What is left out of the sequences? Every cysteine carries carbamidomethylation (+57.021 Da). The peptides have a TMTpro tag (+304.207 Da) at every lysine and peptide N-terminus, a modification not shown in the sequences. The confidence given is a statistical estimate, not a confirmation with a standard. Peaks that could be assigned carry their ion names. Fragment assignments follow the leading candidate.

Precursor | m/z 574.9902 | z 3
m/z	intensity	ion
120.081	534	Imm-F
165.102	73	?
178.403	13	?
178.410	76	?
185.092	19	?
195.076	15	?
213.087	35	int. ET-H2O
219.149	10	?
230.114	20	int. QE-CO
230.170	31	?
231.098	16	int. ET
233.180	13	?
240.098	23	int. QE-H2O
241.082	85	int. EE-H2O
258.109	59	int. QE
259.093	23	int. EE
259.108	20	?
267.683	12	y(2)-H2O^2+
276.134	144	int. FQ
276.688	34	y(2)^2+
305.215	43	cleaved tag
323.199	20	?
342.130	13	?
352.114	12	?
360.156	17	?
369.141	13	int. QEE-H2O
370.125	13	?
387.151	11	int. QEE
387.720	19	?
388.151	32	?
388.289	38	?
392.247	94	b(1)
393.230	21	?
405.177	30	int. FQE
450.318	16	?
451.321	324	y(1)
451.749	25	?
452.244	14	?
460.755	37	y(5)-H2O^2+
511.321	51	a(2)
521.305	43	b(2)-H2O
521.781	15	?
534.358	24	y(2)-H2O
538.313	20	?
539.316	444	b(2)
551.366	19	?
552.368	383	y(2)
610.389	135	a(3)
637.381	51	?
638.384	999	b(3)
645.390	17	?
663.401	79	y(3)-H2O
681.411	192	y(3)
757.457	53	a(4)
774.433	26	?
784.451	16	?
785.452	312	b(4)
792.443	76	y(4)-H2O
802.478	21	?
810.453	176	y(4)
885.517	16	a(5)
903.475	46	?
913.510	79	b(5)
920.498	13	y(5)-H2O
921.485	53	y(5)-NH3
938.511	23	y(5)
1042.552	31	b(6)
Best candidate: SFVFQEETK
Certainty: confident
Modified residues: only the fixed ones; Mass error: +0.1 ppm; Species: Homo sapiens; Observed mass: 1721.949 Da; Peptide ends: one end was not made by the enzyme; Residues the ladder does not order: none

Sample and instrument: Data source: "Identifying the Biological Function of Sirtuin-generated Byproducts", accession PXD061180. Taxon: Homo sapiens. Sample details: strain: HCT116; material: cell lysate; extract: soluble fraction after 48-58 °C heat gradient; multiplexed treatments: water control, O-acetyl-ADP-ribose, ADP-ribose, nicotinamide, NAD, AMP (1 mM each). Proteins were digested with trypsin. Measured on Orbitrap Fusion Lumos (HCD).